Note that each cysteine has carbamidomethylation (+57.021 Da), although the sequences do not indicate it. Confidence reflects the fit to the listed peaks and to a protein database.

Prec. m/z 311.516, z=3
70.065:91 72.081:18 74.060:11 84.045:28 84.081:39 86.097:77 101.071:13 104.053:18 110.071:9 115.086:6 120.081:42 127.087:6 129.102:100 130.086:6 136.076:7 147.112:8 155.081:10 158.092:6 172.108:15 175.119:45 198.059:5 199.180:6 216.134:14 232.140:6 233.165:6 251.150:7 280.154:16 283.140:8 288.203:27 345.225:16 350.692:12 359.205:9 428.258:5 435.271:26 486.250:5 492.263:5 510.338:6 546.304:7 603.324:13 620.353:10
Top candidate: SKPGQFIR
Chance of being right: 98%
Close rivals: none close
Elemental formula: C42H69N13O11 | Matched intensity: 63% | Cleavages seen: 5 of 7 | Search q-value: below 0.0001 | From protein: Na(+)/H(+) exchange regulatory cofactor NHE-RF1 (Nherf1, P70441) | Position in protein: 168-175 | Taxon: Mus musculus | Measured neutral mass: 931.526 Da | Order taken from the database: S1-K2, G4-Q5
Fragment annotation: 70.065 (immonium P), 84.045 (immonium Q-NH3), 84.081 (immonium K-NH3), 86.097 (immonium L/I), 101.071 (immonium Q), 120.081 (immonium F), 127.087 (PG-CO internal), 155.081 (PG internal), 158.092 (y1-NH3), 175.119 (y1), 216.134 (b2), 283.140 (PGQ internal), 288.203 (y2), 350.692 (y6-NH3^2), 359.205 (y6^2), 435.271 (y3), 546.304 (y4-NH3), 603.324 (y5-NH3), 620.353 (y5)

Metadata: Sample origin: Mus musculus. Sample details: material: brain tryptic digest; dose: 100 ng peptide injected. Cleavage enzyme: trypsin. Fragmentation: HCD; instrument: Q Exactive.